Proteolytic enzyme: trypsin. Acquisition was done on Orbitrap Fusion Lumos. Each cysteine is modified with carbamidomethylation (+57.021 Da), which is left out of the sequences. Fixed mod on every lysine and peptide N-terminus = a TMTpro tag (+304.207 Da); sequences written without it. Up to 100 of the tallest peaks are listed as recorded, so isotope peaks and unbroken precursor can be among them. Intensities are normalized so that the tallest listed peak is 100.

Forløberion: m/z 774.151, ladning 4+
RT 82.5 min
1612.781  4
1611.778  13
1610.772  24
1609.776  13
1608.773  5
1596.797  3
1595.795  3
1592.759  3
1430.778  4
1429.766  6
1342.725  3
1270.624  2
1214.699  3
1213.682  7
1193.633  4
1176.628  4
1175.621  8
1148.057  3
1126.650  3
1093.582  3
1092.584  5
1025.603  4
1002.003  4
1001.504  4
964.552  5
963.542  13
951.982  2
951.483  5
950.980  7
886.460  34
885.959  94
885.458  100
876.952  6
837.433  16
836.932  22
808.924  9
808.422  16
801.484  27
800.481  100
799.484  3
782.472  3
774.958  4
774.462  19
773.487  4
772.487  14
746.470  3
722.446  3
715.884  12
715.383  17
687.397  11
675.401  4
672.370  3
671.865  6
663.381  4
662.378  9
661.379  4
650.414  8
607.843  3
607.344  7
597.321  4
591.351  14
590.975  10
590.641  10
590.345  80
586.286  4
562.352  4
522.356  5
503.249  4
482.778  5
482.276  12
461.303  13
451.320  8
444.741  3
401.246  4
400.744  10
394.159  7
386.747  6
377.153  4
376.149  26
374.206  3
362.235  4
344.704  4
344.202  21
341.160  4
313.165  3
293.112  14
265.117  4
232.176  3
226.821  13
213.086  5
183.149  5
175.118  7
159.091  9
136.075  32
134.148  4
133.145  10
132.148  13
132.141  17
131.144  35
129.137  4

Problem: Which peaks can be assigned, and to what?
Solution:
175.118 y1 +R
722.446 y3 +KD
1025.603 y6 +FGV
1126.650 y7 +T
1213.682 y8 +S
607.344 y8++
1342.725 y9 +E
671.865 y9++
1429.766 y10 +S
715.383 y10++
808.422 y11++ +W
836.932 y12++ +G
885.458 y13++ +P
590.641 y13+++
950.980 y14++ +M
1001.504 y15++ +T
362.235 b1 +G
461.303 b2 +V
590.345 b3 +E
687.397 b4 +P
800.481 b5 +I
963.542 b6 +Y
1092.584 b7 +E
1193.633 b8 +T
876.952 y13-NH3++
782.472 b5-H2O
1175.621 b8-H2O
562.352 a3
772.487 a5
265.117 internal-YE-CO
293.112 internal-YE
341.160 internal-PGW
374.206 internal-PIY
376.149 internal-YET-H2O
394.159 internal-YET
503.249 internal-EPIY
136.075 imm Y
159.091 imm W
129.137 reporter ion
131.144 reporter ion
132.141 reporter ion
132.148 reporter ion
133.145 reporter ion
134.148 reporter ion
377.153 internal-YET-H2O isotope
590.975 y13+++ isotope
591.351 b3 isotope
607.843 y8++ isotope
672.370 y9++ isotope
715.884 y10++ isotope
773.487 a5 isotope
801.484 b5 isotope
808.924 y11++ isotope
837.433 y12++ isotope
885.959 y13++ isotope
886.460 y13++ 2nd isotope
951.483 y14++ isotope
951.982 y14++ 2nd isotope
964.552 b6 isotope
1002.003 y15++ isotope
1093.582 b7 isotope
1176.628 b8-H2O isotope
1430.778 y10 isotope

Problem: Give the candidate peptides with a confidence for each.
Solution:
- GVEPIYETMPGWSESTFGVKDR - firm, 99%

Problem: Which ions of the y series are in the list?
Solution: y1, y3, y6, y7, y8, y9, y10, y11, y12, y13, y14 and y15.

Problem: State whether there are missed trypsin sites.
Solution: 1, located after K20.

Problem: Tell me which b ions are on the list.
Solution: b1, b2, b3, b4, b5, b6, b7 and b8.

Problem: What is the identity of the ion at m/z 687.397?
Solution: m/z 687.397 = b4; the first 4 residues (GVEP), charge 1+.